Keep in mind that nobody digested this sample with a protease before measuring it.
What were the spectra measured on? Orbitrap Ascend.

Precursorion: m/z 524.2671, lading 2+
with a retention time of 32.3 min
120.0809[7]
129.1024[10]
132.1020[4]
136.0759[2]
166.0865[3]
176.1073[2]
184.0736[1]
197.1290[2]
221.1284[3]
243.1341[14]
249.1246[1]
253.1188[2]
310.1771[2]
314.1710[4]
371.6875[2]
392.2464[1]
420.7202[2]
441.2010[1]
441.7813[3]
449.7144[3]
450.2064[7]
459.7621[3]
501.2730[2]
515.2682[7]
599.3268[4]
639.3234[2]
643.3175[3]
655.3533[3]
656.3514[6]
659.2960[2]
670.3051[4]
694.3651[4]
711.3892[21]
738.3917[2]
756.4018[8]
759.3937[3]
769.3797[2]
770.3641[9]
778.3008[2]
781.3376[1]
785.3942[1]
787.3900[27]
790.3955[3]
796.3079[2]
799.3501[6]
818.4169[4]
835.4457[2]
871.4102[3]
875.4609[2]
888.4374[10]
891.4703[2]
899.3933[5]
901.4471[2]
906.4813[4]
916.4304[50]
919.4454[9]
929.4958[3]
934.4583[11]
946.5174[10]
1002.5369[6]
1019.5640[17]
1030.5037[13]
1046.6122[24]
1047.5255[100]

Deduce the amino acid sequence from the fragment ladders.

Precursor: m/z 524.2671; charge: 2+; neutral mass: 1046.520 Da.

y series, read from the C-terminus, beginning at water plus a proton (19.018):
y1 132.1020: +113.0842 = L/I
y? 790.3955: +658.2935 = a stretch of undetermined residues
y? 919.4454: +129.0499 = E
Beyond the last y ion, up to the whole peptide (MH+): 128.08 = K

b ladder, starting at 1.007 for a proton, read from the N-terminus:
b? 599.3268: +598.3195 = a stretch of undetermined residues
b? 656.3514: +57.0246 = G
b? 787.3900: +131.0386 = M
b? 916.4304: +129.0404 = E
Gap from the last b ion to MH+ - H2O: 113.09 = L/I

b 599.3268 plus y 790.3955 differs from the neutral mass plus two protons by 341.19 = a stretch of undetermined residues

Partial sequence: KE<gap 341.19>GMEL. Mass does not tell L from I, so L stands for either.

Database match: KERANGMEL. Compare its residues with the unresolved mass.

341.19 = RAN (calculated 341.181)
The peptide's calculated mass is 1046.518 Da.

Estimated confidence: 99%
Labelled peaks:
132.1020  y1
243.1341  y2-H2O
449.7144  b8-H2O++
450.2064  b8-NH3++
515.2682  prec-H2O++
599.3268  b5
639.3234  b6-NH3
656.3514  b6
759.3937  a7
769.3797  b7-H2O
770.3641  b7-NH3
787.3900  b7
790.3955  y7
888.4374  a8
899.3933  b8-NH3
916.4304  b8
919.4454  y8
1047.5255  prec